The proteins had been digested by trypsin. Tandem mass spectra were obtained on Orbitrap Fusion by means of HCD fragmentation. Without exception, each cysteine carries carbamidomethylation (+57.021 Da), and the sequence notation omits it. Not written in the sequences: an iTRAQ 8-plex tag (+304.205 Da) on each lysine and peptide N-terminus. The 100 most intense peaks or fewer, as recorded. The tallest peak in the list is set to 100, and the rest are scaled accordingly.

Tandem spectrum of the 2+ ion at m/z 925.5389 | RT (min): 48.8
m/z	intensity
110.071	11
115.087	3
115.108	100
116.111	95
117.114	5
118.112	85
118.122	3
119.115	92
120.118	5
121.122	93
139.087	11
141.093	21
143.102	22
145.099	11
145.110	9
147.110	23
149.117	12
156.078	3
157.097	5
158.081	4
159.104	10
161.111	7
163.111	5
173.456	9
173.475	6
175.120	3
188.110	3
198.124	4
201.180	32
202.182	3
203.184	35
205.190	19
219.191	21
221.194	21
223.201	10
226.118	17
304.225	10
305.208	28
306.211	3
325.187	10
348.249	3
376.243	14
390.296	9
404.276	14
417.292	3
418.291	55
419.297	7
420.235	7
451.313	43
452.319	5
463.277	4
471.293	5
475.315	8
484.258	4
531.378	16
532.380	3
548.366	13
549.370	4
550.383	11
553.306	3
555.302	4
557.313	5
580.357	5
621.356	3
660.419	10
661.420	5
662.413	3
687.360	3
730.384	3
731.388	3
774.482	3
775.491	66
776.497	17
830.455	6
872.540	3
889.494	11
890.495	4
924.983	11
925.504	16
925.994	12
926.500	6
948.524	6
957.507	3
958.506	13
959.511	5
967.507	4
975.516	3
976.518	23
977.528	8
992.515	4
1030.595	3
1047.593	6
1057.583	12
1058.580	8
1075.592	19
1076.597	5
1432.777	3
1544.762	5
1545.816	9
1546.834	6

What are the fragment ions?
115.108  tag reporter
116.111  tag reporter
121.122  tag reporter
119.115  tag reporter
118.112  tag reporter
775.491  y4
418.291  b1
451.313  y1
305.208  whole tag
976.518  b6
1075.592  b7
776.497  y4 iso1
531.378  b2
958.506  b6-H2O
1057.583  b7-H2O
889.494  b5
550.383  y2
660.419  b3
325.187  int(VPQ)
390.296  a1
1058.580  b7-H2O iso1
977.528  b6 iso1
419.297  b1 iso1
1047.593  a7
948.524  a6
1076.597  b7 iso1
959.511  b6-H2O iso1
120.118  tag reporter
117.114  tag reporter
661.420  b3 iso1
452.319  y1 iso1
890.495  b5 iso1
1432.777  y10
306.211  whole tag iso1
532.380  b2 iso1
118.122  tag reporter

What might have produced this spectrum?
{"ILEDNSVPQVK": 0.99}